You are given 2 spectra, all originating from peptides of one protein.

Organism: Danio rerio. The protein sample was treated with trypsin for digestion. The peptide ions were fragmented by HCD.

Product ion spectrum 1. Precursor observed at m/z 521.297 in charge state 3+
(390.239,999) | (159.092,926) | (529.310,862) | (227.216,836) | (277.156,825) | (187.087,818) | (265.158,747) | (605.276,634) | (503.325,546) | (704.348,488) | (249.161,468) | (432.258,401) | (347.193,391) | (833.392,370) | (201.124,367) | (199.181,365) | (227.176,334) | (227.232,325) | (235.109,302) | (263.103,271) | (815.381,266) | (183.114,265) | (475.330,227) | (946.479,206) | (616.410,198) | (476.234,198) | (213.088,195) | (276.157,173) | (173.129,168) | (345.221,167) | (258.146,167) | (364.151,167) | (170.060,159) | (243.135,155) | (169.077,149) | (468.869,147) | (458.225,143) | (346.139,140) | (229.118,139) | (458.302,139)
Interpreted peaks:
199.18,int. LI-CO
201.12,int. EV-CO
227.18,int. LI
229.12,int. EV
243.14,int. LE
249.16,a_2
258.15,y_2-H2O
276.16,y_2
277.16,b_2
347.19,y_3
390.24,b_3
458.23,y_4-H2O
475.33,a_4
476.23,y_4
503.33,b_4
605.28,y_5
616.41,b_5
704.35,y_6
815.38,y_7-H2O
833.39,y_7
946.48,y_8
Call: LYLILLEVEEAEK
Confidence: high

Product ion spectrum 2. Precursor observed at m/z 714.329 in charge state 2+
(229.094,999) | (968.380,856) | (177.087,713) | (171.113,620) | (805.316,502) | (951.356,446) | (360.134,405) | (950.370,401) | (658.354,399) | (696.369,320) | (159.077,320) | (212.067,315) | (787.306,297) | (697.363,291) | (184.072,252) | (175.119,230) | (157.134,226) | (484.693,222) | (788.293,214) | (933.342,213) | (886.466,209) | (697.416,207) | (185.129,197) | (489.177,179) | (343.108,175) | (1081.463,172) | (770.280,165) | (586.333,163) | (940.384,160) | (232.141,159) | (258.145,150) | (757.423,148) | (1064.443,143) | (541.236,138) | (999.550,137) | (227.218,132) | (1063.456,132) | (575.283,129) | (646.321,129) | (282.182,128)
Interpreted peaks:
157.13,int. LA-CO
159.08,y_2-H2O
171.11,int. AV
177.09,y_2
185.13,int. LA
212.07,b_2-NH3
229.09,b_2
258.15,y_3-H2O
343.11,b_3-NH3
360.13,b_3
489.18,b_4
787.31,b_8-H2O
788.29,b_8-NH3
805.32,b_8
940.38,a_9
950.37,b_9-H2O
951.36,b_9-NH3
968.38,b_9
1063.46,b_10-H2O
1064.44,b_10-NH3
1081.46,b_10
Call: NNMESATGYLAVAS
Confidence: high

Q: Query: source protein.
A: PAT1 homolog 2 (patl2, E7FAC4).

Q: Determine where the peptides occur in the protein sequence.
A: LYLILLEVEEAEK (479-491), NNMESATGYLAVAS (701-714).

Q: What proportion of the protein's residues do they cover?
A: 27 out of 714 residues (4%).